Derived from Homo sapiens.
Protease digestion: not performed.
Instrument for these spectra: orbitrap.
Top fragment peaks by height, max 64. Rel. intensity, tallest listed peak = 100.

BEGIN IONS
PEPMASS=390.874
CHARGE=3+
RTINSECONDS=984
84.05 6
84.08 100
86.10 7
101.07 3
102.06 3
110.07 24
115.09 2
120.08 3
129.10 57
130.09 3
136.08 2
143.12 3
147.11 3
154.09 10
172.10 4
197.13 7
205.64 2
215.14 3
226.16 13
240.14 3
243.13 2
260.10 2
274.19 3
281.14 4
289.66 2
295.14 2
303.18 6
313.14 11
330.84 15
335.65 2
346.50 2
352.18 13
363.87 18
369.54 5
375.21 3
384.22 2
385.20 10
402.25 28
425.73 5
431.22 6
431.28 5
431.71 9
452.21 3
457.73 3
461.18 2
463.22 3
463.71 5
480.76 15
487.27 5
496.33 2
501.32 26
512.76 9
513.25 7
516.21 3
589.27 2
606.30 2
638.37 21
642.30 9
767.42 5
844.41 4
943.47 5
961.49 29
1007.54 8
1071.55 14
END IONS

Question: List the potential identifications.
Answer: KQM(+15.99)EHVQRV
How sure: high

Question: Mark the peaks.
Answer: 274.19 y2+ | 402.25 y3+ | 501.32 y4+ | 638.37 y5+ | 767.42 y6+ | 384.22 y6++ | 457.73 y7++ | 335.65 b5++ | 375.21 y6-H2O++ | 425.73 y7-CH4SO++ | 512.76 y8-H2O++ | 513.25 y8-NH3++ | 240.14 b2-NH3+ | 516.21 b4-NH3+ | 606.30 b5-CH4SO+ | 369.54 precursor-CH4SO+++ | 385.20 precursor-NH3+++ | 84.05 imm E-H2O | 84.08 imm K-NH3 | 101.07 imm Q | 102.06 imm E | 110.07 imm H

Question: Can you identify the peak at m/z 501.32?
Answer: m/z 501.32 is identified as y4+, representing the last 4 residues (VQRV), charge 1+.

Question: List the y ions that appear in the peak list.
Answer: y2, y3, y4, y5, y6 and y7.

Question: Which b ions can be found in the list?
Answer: b5.

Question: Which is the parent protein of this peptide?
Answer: THO complex subunit 2 (THOC2, Q8NI27), residues 944 to 952.